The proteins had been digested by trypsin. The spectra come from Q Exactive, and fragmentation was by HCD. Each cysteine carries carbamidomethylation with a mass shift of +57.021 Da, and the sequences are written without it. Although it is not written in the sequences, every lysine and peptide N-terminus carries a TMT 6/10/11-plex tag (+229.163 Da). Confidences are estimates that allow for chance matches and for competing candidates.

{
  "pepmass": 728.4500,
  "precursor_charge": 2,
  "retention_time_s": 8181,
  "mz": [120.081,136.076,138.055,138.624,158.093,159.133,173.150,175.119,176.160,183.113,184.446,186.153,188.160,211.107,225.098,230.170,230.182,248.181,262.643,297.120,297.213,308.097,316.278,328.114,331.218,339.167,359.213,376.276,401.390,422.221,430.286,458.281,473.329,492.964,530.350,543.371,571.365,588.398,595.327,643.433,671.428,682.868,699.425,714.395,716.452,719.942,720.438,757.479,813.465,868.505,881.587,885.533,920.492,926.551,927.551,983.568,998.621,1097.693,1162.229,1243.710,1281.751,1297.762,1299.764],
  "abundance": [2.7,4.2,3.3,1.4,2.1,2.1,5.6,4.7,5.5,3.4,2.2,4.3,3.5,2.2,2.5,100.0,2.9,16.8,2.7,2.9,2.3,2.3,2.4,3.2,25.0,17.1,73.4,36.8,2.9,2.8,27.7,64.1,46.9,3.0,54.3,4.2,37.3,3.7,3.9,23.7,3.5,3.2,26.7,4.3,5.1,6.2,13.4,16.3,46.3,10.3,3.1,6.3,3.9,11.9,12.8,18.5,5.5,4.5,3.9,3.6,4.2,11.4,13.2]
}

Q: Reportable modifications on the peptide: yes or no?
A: Nope.

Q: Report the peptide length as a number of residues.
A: 9 residues.

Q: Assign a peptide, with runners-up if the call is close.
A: EVLQNLGPK (prob. 99%)

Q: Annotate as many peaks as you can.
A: whole tag (230.170); a1 (331.218); b1 (359.213); y1 (376.276); a2 (430.286); b2 (458.281); y2 (473.329); y3 (530.350); a3 (543.371); b3 (571.365); y4 (643.433); a4 (671.428); b4 (699.425); prec-NH3(2+) (719.942); y5 (757.479); b5 (813.465); y6-NH3 (868.505); y6 (885.533); b6 (926.551); b6 M+1 (927.551); b7 (983.568); y7 (998.621); y8 (1097.693)

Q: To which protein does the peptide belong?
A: Isoform LCRMP-4 of Dihydropyrimidinase-related protein 3 (DPYSL3, Q14195-2), residues 117 to 125.

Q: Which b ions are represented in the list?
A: b1, b2, b3, b4, b5, b6 and b7.

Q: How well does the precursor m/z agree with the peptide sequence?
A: Theoretical m/z = 728.4504, thus error = -0.6 ppm.

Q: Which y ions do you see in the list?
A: y1, y2, y3, y4, y5, y6, y7 and y8.